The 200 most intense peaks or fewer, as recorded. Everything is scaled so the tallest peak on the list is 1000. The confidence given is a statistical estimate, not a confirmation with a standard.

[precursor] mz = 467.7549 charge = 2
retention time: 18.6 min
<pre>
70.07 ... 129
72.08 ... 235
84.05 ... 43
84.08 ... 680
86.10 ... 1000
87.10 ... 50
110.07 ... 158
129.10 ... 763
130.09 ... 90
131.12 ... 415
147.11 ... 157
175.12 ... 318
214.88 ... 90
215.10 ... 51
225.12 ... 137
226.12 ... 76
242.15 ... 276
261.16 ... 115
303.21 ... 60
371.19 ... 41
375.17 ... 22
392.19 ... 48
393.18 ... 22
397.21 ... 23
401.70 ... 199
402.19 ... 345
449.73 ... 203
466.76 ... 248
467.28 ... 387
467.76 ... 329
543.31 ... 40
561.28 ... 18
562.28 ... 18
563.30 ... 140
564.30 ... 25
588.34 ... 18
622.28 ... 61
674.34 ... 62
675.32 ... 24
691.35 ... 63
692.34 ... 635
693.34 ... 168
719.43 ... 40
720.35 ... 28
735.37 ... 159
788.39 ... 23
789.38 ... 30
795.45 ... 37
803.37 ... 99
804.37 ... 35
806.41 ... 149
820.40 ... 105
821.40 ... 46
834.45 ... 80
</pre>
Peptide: KALETMNK 99%
PTMs: none; Molecular formula: C39H71N11O13S; Backbone bonds with an ion: 6 of 7; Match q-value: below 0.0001; Protein match: Myelin expression factor 2 (Myef2, Q8C854); Protein positions: 147-154; Taxon: Mus musculus
Ion assignments: [(147.11, "y1 +K"), (261.16, "y2 +N"), (392.19, "y3 +M"), (622.28, "y5 +ET"), (735.37, "y6 +L"), (806.41, "y7 +A"), (543.31, "b5"), (788.39, "b7 +MN"), (129.10, "y1-18"), (130.09, "y1-17"), (375.17, "y3-17"), (789.38, "y7-17"), (84.05, "imm E-18"), (84.08, "imm K-17"), (86.10, "imm L/I"), (87.10, "imm L/I isotope")]

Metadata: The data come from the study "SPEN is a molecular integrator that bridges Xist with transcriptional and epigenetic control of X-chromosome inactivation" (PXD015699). Species sampled: Mus musculus. Conditions of this sample: material: nuclear extract; extract: GFP-trap immunoprecipitate. Proteins were cut into peptides with trypsin. Acquisition: HCD on Q Exactive HF-X.